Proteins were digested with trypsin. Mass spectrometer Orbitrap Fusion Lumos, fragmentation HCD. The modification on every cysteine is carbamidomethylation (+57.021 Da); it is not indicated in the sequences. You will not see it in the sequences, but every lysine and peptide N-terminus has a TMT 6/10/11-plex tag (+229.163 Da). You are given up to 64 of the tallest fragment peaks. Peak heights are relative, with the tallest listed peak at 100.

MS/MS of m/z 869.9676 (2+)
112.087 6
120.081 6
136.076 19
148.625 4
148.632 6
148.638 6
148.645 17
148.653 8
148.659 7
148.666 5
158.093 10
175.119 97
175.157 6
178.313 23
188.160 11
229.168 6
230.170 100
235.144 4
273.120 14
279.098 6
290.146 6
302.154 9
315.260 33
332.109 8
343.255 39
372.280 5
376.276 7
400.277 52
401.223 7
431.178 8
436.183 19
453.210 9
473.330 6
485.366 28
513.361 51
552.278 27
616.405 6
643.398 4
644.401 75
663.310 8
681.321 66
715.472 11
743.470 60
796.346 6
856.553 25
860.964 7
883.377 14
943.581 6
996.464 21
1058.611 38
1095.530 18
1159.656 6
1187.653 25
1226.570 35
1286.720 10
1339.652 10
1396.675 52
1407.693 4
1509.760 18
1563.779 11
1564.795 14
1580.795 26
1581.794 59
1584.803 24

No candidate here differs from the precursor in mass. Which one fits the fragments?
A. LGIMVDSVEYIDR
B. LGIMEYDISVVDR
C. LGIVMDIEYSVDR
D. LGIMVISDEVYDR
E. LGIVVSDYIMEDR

Choice D (LGIMVISDEVYDR).

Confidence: 99%
Explained peaks: {"R-NH3 immonium": 112.087, "Y immonium": 136.076, "y1-NH3": 158.093, "y1": 175.119, "tag ion": 230.170, "y2-NH3": 273.120, "YD internal": 279.098, "y2": 290.146, "GIM internal": 302.154, "a1": 315.260, "SDE internal": 332.109, "b1": 343.255, "a2": 372.280, "b2": 400.277, "GIMV internal": 401.223, "SDEV internal": 431.178, "y3-NH3": 436.183, "y3": 453.210, "a3": 485.366, "b3": 513.361, "y4": 552.278, "a4": 616.405, "b4": 644.401, "y5-H2O": 663.310, "y5": 681.321, "a5": 715.472, "b5": 743.470, "y6": 796.346, "b6": 856.553, "p-H2O(2+)": 860.964, "y7": 883.377, "b7": 943.581, "y8": 996.464, "b8": 1058.611, "y9": 1095.530, "a9": 1159.656, "b9": 1187.653, "y10": 1226.570, "b10": 1286.720, "y11": 1339.652, "y12": 1396.675, "b12": 1564.795}